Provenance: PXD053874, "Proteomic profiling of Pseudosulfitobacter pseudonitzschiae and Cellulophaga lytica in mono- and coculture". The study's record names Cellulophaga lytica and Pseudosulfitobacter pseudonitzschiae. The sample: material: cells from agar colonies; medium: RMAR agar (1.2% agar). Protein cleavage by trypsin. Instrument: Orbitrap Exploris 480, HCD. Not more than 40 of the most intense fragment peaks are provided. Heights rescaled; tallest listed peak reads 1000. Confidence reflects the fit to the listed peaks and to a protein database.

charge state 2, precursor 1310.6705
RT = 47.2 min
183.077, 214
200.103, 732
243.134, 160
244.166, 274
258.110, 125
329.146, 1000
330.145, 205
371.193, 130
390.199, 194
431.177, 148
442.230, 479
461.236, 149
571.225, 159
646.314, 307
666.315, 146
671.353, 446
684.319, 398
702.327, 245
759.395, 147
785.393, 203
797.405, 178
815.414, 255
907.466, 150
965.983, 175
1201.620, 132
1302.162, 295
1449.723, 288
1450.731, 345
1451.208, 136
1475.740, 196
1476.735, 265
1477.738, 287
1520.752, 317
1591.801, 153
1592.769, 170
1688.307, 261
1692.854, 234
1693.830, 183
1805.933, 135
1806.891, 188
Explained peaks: 244.166 (y2); 671.353 (y6); 785.393 (y7); 1449.723 (y14); 1520.752 (y15); 1591.801 (y16); 1692.854 (y17); 1805.933 (y18); 431.177 (b4); 702.327 (b7); 815.414 (b8); 1201.620 (y11-NH3); 684.319 (b7-H2O); 797.405 (b8-H2O); 1302.162 (parent-NH3²⁺); 1450.731 (y14 M+1)
Top candidate: SVEDLSAILTAAGSSFASKNPGSWPK
P(correct): 0.90
Mods: none
Calculated monoisotopic mass: 2619.3180 Da
Matched intensity: 40%
Backbone bonds with an ion: 10 of 25
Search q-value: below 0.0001
From protein: Small ribosomal subunit protein uS2 (rpsB, F0RC28)
Residues the ladder does not order: S1-D4, L5-A7, G13-K19, P21-W24, P25-K26
Probably mixed in: AQELLSSTAQLEFWETYPKNDPNVMQFINAANEK, 3+, precursor 1309.64. Ions: 200.103 (b2); 329.146 (b3); 390.199 (y3); 442.230 (b4); 461.236 (y4); 646.314 (y6); 1475.740 (y13)